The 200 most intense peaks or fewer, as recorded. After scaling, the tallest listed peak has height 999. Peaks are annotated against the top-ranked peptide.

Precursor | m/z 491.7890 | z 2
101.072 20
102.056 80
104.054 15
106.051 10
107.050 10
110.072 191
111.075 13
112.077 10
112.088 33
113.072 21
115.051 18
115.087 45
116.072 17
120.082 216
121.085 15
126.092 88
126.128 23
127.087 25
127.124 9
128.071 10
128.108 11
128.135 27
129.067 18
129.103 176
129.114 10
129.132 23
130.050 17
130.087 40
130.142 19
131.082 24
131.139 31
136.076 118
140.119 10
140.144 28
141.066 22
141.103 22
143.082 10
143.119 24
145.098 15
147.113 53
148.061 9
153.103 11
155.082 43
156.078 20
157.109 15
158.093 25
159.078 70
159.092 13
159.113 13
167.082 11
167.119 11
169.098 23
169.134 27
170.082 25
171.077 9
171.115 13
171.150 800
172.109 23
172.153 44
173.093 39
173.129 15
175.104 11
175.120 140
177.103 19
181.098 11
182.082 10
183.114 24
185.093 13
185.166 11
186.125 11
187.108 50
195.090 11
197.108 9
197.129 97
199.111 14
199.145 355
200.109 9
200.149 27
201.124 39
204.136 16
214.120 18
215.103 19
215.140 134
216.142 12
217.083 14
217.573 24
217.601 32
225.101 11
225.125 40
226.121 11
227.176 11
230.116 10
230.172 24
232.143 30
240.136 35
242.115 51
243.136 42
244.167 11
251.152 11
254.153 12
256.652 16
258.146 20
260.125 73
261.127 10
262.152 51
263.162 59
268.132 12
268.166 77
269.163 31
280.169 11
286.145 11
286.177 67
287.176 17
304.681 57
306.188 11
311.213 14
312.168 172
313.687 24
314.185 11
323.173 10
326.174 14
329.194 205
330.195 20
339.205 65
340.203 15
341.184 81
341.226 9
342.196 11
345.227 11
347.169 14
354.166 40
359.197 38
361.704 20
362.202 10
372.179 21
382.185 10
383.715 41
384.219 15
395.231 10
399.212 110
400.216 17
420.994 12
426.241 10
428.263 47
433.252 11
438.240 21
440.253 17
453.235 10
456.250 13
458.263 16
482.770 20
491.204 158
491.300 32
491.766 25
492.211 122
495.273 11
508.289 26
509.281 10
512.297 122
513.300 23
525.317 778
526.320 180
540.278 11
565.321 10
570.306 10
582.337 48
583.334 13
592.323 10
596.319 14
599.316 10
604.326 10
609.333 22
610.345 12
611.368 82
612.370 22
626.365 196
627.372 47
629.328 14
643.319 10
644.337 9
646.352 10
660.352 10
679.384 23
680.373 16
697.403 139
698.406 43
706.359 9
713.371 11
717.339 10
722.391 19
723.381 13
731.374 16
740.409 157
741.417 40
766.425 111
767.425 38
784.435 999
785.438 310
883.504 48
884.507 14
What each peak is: y(8) (784.435), a(2) (171.150), y(5) (525.317), b(2) (199.145), y(8) isotope (785.438), y(3) (329.194), y(6) (626.365), y(5) isotope (526.320), y(3)-NH3 (312.168), y(1) (175.120), y(7) (697.403), y(8)-H2O (766.425), internal-PV (197.129), b(3)-H2O (268.166), internal-SAT (260.125), internal-SA (159.078), b(3) (286.177), b(4)-H2O (339.205), y(5) 2+ (263.162), y(6)-H2O 2+ (304.681), internal-SAT-H2O (242.115), internal-VS (187.108), y(9) (883.504), y(4) (428.263), y(6) isotope (627.372), a(2) isotope (172.153), internal-PG (155.082), y(7) isotope (698.406), y(8)-H2O 2+ (383.715), internal-AT (173.093), internal-VSAT (359.197), y(8)-H2O isotope (767.425), internal-VSA-H2O (240.136), imm. R-NH3 (112.088), y(2) (232.143), b(2) isotope (200.149), internal-PV-CO (169.134), y(5)-NH3 (508.289), y(1)-NH3 (158.093), internal-PG-CO (127.087), y(6) 2+ (313.687), internal-SA-CO (131.082), internal-VS-H2O (169.098), y(6)-NH3 (609.333), internal-SA-H2O (141.066), internal-VSA (258.146), y(3) isotope (330.195), b(5)-H2O (440.253), b(3) isotope (287.176), b(5) (458.263), y(7)-NH3 (680.373), y(8)-H2O 2+ isotope (384.219), y(1)-H2O (157.109), y(7)-H2O 2+ (340.203), internal-AT-CO (145.098), internal-TP (199.111), y(9) isotope (884.507), internal-VS-CO (159.113), internal-TP-CO (171.115), internal-VPG (254.153), y(6)-NH3 isotope (610.345), y(6) 2+ isotope (314.185), y(9)-H2O 2+ (433.252), internal-TP-H2O (181.098), imm. R (129.114), internal-SAT isotope (261.127), internal-TPVP (395.231)
Hits:
1. VVSATPVPGR | 99%
Calculated monoisotopic mass: 981.5607 Da
Precursor error: +2.8 ppm
Matched intensity: 61%
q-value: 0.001
Order taken from the database: none

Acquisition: The sample originates from Zea mays. Qualitative survey of lysine malonylation in maize young leaves. Leaf protein pooled from three plants was digested, fractionated and enriched with an anti-malonyllysine antibody, then analysed by LC-MS/MS to map malonylation sites; there is no comparison between conditions. Recorded for this sample: strain: Qingnong-11; material: young leaves; time: four-leaf stage; setting: greenhouse, 25 °C; extract: anti-malonyllysine antibody enrichment of tryptic peptides. Peptides were generated by digestion with trypsin. Run on Q Exactive Plus, fragmented with HCD.